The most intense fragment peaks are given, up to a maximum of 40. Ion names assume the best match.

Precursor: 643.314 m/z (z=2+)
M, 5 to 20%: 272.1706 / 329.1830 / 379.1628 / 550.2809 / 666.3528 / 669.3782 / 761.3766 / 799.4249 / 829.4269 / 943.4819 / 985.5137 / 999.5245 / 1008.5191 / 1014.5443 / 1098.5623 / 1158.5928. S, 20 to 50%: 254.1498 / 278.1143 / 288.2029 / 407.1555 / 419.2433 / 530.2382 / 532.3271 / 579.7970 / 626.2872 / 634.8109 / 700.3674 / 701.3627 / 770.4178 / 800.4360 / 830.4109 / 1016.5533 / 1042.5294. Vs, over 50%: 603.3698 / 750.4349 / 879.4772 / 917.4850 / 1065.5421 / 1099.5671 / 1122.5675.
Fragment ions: y(2) at 288.2029, y(3) at 419.2433, y(4) at 532.3271, y(5) at 603.3698, y(6) at 750.4349, y(7) at 879.4772, y(8) at 1008.5191, y(9) at 1065.5421, y(10) at 1122.5675, b(3) at 278.1143, b(4) at 407.1555, a(4) at 379.1628, parent-NH3²⁺ at 634.8109
First choice: YGGEEFALMLR - 0.99
Calculated monoisotopic mass: 1284.6173 Da
Cleavages seen: 9 of 10
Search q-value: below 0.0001
Neutral mass: 1284.613 Da
Order not fixed by the main ion series: L10-R11

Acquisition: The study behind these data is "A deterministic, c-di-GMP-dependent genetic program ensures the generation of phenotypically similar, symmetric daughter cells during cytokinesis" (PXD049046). The material is from Myxococcus xanthus. Sample details: material: cells; treatment: biotin 100 µM and cephalexin 35 µg/ml; time: 4 h; medium: 1% CTT liquid medium; extract: streptavidin enrichment of biotinylated proteins, on-bead tryptic digest. Proteins were subjected to digestion with trypsin. Instrument = Orbitrap Exploris 480; fragmentation = HCD.